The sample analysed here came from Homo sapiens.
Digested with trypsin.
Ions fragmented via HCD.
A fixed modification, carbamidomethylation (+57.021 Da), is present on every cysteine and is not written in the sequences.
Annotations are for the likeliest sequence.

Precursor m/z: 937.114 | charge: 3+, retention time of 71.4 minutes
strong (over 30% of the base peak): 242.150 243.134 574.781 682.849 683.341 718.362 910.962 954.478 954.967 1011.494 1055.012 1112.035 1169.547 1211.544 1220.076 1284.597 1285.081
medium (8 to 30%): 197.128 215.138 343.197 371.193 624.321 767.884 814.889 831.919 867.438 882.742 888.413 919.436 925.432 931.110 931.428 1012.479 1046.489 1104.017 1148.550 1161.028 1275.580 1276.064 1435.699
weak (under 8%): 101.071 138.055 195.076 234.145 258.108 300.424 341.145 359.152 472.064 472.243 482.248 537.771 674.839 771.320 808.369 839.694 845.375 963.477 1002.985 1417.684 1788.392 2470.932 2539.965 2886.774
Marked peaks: [(234.145, "y2+"), (963.477, "y8+"), (482.248, "y8++"), (1148.550, "y10+"), (574.781, "y10++"), (624.321, "y11++"), (674.839, "y12++"), (1435.699, "y13+"), (718.362, "y13++"), (767.884, "y14++"), (831.919, "y15++"), (867.438, "y16++"), (910.962, "y17++"), (954.478, "y18++"), (1011.494, "y19++"), (1055.012, "y20++"), (1112.035, "y21++"), (1169.547, "y22++"), (1220.076, "y23++"), (1284.597, "y24++"), (242.150, "b3+"), (371.193, "b4+"), (472.243, "b5+"), (537.771, "y9-NH3++"), (1417.684, "y13-H2O+"), (1002.985, "y19-NH3++"), (1046.489, "y20-NH3++"), (1161.028, "y22-NH3++"), (1211.544, "y23-NH3++"), (1275.580, "y24-H2O++"), (1276.064, "y24-NH3++"), (771.320, "b8-NH3+"), (101.071, "a2+"), (343.197, "a4+"), (931.110, "precursor-H2O+++"), (931.428, "precursor-NH3+++"), (215.138, "int LE-CO"), (243.134, "int LE"), (258.108, "int EQ")]
Peptide: GALETDNSNSSAQVSTVGQTSREQQSK [0.99]
Chemical formula: C110H185N37O49
Monoisotopic mass: 2808.3122 Da
Bond coverage: 17 of 26
Measured neutral mass: 2808.320 Da